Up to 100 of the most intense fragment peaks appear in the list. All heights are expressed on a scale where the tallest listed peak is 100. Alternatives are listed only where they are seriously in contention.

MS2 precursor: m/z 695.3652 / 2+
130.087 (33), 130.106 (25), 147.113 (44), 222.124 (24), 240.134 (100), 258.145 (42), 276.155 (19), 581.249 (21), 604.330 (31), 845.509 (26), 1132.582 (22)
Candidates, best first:
- EKDGDLKTQVEK (0.90)
Matched intensity: 82%
Bond coverage: 5 of 11
Observed mass: 1388.716 Da
Residues the ladder does not order: E1-K2, D3-D5, L6-K7, T8-V10
Interpreted peaks: 147.113 y1 +K, 276.155 y2 +E, 604.330 y5 +TQV, 845.509 y7 +LK, 1132.582 y10 +DGD, 258.145 b2 +EK, 130.087 y1-NH3, 240.134 b2-H2O

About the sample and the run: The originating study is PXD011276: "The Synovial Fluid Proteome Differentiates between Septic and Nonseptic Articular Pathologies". Sampled organism(s): Equus caballus. Conditions of this sample: material: synovial fluid; health: osteochondrosis; extract: ProteoMiner low-abundance protein enrichment, on-bead tryptic digest. Protein cleavage by trypsin. The experiment used Q Exactive as its mass spectrometer.